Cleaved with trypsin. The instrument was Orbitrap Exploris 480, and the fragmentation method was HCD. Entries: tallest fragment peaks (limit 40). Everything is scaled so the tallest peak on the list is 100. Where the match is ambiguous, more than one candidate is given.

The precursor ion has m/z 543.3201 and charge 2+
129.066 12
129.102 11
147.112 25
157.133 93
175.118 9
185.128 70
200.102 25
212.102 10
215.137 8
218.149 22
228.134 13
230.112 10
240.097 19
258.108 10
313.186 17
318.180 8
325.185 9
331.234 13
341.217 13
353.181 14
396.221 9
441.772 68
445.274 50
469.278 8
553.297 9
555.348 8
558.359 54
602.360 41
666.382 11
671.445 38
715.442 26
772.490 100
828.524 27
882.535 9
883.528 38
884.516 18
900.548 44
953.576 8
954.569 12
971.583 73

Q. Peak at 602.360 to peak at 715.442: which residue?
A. The gap equals 113.082 and corresponds to leucine or isoleucine (L/I), which has a residue mass of 113.084.

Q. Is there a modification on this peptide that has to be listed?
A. No.

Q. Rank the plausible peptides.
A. EQLLSQLVR
Estimated probability: 99%

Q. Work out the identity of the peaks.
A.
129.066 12 none
129.102 11 none
147.112 25 none
157.133 93 none
175.118 9 y1
185.128 70 none
200.102 25 none
212.102 10 none
215.137 8 none
218.149 22 none
228.134 13 none
230.112 10 a2
240.097 19 b2-H2O
258.108 10 b2
313.186 17 none
318.180 8 none
325.185 9 none
331.234 13 none
341.217 13 none
353.181 14 b3-H2O
396.221 9 none
441.772 68 none
445.274 50 none
469.278 8 none
553.297 9 b5-H2O
555.348 8 none
558.359 54 none
602.360 41 y5
666.382 11 none
671.445 38 none
715.442 26 y6
772.490 100 none
828.524 27 y7
882.535 9 none
883.528 38 none
884.516 18 none
900.548 44 none
953.576 8 none
954.569 12 none
971.583 73 none

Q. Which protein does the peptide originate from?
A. Protein CLASP-2 (cls-2, P32744), residues 81 to 89.

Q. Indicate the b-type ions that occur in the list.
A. b2.

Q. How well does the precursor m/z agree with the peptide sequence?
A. m/z calculated: 543.3193. Resulting error: +1.5 ppm.

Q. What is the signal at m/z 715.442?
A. The peak at m/z 715.442 is the ion y6, which here means the last 6 residues (LSQLVR), charge 1+.